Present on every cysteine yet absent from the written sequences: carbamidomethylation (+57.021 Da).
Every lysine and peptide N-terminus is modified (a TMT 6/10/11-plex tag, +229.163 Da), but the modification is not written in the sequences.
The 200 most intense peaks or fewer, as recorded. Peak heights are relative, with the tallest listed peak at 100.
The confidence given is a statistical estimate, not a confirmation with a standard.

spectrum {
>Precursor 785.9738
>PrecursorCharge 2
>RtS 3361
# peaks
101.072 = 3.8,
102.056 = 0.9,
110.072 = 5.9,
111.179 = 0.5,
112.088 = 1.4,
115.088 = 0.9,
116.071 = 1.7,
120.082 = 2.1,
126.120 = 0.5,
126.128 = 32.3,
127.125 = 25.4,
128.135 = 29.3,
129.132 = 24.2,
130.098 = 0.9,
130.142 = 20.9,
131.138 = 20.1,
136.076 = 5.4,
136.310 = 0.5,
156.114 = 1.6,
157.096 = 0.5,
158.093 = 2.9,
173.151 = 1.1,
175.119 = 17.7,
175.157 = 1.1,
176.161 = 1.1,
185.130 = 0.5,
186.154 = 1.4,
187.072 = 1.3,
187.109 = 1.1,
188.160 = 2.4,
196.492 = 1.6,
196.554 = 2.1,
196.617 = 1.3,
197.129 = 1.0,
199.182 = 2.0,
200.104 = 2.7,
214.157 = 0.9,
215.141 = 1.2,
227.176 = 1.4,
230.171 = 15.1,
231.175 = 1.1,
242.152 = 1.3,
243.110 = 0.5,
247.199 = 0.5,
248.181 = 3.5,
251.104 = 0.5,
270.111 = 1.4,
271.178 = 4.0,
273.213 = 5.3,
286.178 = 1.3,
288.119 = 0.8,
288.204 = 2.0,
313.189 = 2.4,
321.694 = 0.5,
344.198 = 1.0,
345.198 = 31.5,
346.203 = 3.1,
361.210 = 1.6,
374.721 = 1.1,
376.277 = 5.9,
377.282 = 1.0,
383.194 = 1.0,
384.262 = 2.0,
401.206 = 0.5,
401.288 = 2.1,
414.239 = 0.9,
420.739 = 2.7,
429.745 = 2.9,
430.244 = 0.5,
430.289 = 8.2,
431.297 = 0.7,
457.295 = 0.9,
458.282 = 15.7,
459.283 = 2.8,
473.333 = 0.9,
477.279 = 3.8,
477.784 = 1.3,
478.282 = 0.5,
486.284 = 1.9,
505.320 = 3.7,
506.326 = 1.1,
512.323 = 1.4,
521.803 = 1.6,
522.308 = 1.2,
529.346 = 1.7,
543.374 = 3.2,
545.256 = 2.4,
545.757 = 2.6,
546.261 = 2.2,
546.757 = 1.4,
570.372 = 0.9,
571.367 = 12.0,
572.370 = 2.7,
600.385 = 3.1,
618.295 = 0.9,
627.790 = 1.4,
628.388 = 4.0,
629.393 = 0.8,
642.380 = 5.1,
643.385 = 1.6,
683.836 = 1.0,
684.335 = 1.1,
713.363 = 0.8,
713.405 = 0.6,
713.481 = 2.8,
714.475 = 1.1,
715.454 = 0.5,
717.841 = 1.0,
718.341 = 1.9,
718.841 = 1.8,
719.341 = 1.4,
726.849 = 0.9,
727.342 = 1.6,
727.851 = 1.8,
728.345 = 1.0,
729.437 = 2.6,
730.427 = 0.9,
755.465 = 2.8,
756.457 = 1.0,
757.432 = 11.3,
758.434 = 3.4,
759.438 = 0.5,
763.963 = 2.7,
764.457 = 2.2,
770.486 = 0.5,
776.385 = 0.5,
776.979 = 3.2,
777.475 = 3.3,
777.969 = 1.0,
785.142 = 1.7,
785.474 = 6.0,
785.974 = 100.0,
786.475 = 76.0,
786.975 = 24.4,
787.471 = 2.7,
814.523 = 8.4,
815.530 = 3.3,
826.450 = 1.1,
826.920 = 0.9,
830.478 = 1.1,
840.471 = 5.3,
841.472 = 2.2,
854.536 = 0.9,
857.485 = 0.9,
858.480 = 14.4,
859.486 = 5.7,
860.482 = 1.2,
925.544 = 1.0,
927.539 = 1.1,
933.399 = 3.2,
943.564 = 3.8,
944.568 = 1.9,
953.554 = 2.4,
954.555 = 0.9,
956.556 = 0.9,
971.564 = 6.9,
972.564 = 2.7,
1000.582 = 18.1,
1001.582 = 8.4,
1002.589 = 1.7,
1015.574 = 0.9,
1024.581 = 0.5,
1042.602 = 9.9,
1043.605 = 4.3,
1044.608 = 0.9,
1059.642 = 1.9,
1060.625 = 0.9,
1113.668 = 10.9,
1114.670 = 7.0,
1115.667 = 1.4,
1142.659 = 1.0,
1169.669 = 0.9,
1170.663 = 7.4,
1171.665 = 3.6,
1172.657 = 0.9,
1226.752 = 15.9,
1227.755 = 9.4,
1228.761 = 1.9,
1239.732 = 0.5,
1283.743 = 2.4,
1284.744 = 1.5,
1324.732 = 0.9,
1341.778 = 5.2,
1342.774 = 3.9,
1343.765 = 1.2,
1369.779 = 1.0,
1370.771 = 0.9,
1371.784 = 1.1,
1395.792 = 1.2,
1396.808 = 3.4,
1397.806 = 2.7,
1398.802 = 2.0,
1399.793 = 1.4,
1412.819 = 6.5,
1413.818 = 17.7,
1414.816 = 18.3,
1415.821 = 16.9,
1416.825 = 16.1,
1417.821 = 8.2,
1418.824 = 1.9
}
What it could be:
1. DLLGETLAQLIR (prob. 99%)
Calculated monoisotopic mass: 1569.9293 Da; Organism: Homo sapiens
Fragment matches:
imm. Q	101.07
imm. E	102.06
imm. R-NH3	112.09
reporter	126.12
reporter	126.13
reporter	127.13
reporter	128.14
reporter	129.13
reporter	130.14
reporter	131.14
y1-NH3	158.09
y1	175.12
internal LA	185.13
internal GE	187.07
internal TL-H2O	197.13
internal LL-CO	199.18
internal AQ	200.10
internal QL-CO	214.16
internal TL	215.14
internal LL	227.18
whole tag	230.17
whole tag iso1	231.18
internal QL	242.15
internal GET-H2O	270.11
y2-NH3	271.18
internal TLA	286.18
internal GET	288.12
y2	288.20
internal LAQ	313.19
b1	345.20
b1 iso1	346.20
y3-NH3	384.26
internal LGET	401.21
y3	401.29
internal TLAQ	414.24
a2	430.29
b2	458.28
b2 iso1	459.28
y4-NH3	512.32
y4	529.35
a3	543.37
b3	571.37
b3 iso1	572.37
y5	600.39
b4	628.39
b4 iso1	629.39
a5	729.44
b5	757.43
b5 iso1	758.43
b5 iso2	759.44
precursor(2+)	785.97
precursor(2+) iso1	786.48
precursor(2+) iso2	786.98
precursor(2+) iso3	787.47
y7	814.52
y7 iso1	815.53
b6-H2O	840.47
b6-H2O iso1	841.47
b6	858.48
b6 iso1	859.49
b6 iso2	860.48
y8-H2O	925.54
y8	943.56
y8 iso1	944.57
b7-H2O	953.55
b7-H2O iso1	954.56
b7	971.56
b7 iso1	972.56
y9	1000.58
y9 iso1	1001.58
y9 iso2	1002.59
b8	1042.60
b8 iso1	1043.61
b8 iso2	1044.61
y10	1113.67
y10 iso1	1114.67
y10 iso2	1115.67
a9	1142.66
b9	1170.66
b9 iso1	1171.67
y11	1226.75
y11 iso1	1227.76
y11 iso2	1228.76
b10	1283.74
b10 iso1	1284.74

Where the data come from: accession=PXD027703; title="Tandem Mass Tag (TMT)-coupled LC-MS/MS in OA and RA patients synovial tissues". The sample under study is from Homo sapiens. Conditions of this sample: run type: fraction series; material: synovial tissue; mixed groups: rheumatoid arthritis pools and osteoarthritis pools; extract: high pH reversed-phase peptide fraction. Protease: trypsin. Note that the data were acquired on Q Exactive with HCD fragmentation.